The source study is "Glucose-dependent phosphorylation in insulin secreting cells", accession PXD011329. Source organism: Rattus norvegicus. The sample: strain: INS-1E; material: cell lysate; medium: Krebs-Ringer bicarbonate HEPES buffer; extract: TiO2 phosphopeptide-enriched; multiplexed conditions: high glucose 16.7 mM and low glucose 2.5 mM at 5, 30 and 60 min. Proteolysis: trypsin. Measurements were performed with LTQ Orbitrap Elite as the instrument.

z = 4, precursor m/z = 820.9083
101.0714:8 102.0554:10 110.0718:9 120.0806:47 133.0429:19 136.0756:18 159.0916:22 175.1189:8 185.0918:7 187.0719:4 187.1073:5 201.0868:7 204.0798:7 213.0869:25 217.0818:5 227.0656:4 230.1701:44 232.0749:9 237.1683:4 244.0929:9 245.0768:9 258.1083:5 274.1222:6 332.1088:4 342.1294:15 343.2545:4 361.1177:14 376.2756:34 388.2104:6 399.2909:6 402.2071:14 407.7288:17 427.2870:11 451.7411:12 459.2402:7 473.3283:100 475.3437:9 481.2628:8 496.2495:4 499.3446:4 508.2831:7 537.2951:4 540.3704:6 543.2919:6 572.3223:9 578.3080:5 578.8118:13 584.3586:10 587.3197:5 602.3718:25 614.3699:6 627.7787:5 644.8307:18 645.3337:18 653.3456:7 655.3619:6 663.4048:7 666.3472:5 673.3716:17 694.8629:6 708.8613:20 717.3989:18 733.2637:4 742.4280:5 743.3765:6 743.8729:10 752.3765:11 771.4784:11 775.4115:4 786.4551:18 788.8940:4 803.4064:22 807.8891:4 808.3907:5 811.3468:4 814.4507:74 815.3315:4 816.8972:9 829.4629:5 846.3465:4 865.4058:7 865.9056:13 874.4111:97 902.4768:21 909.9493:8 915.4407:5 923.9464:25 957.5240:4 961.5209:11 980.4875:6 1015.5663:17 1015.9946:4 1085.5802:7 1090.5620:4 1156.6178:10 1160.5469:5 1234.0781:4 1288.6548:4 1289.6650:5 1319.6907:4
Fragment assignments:
376.2756  y1 +K[+229.1629]
473.3283  y2 +P
237.1683  y2 2+
602.3718  y3 +E
717.3989  y4 +D
814.4507  y5 +P
407.7288  y5 2+
961.5209  y6 +F
481.2628  y6 2+
1090.5620  y7 +E
343.2545  b1 +[+229.1629]-L
666.3472  b3 +C[+57.0215]Y
803.4064  b4 +H
402.2071  b4 2+
902.4768  b5 +V
451.7411  b5 2+
1015.5663  b6 +L
508.2831  b6 2+
587.3197  b8 2+ +GT
1288.6548  b9 +D
644.8307  b9 2+
708.8613  b10 2+ +Q
752.3765  b11 2+ +S
816.8972  b12 2+ +E
874.4111  b13 2+ +D
923.9464  b14 2+ +V
980.4875  b15 2+ +L
1160.5469  b18 2+ +C[+57.0215]AE
1234.0781  b19 2+ +F
584.3586  y3-H2O
578.3080  b8-H2O 2+
743.3765  b11-H2O 2+
807.8891  b12-H2O 2+
808.3907  b12-NH3 2+
865.4058  b13-H2O 2+
865.9056  b13-NH3 2+
915.4407  b14-NH3 2+
775.4115  a4
185.0918  PD-CO internal
201.0868  AE internal
204.0798  C[+57.0215]A-CO internal
213.0869  PD internal
217.0818  TD internal
227.0656  ED-H2O internal
232.0749  C[+57.0215]A internal
244.0929  DQ internal
245.0768  ED internal
274.1222  LC[+57.0215] internal
332.1088  SED internal
342.1294  PDE internal
361.1177  C[+57.0215]AE internal
101.0714  imm(Q)
102.0554  imm(E)
110.0718  imm(H)
120.0806  imm(F)
133.0429  imm(C(cam))
136.0756  imm(Y)
230.1701  intact tag
645.3337  b9 2+ iso1
743.8729  b11-H2O 2+ iso1
1289.6650  b9 iso1
Likeliest peptide: [+229.1629]-LC[+57.0215]YHVLGTDQSEDVLC[+57.0215]AEFPDEPK[+229.1629]
Confidence in the match: very high, 99%
Mods: a TMT 6/10/11-plex tag on the N-terminus, carbamidomethylation on C2, carbamidomethylation on C16 and a TMT 6/10/11-plex tag on K24
Formula: C138[13C]8H224N32[15N]2O47S2
Organism: Rattus norvegicus
Precursor neutral mass: 3279.604 Da
Stretches of unproven order: C2-Y3, G7-T8, C16-A17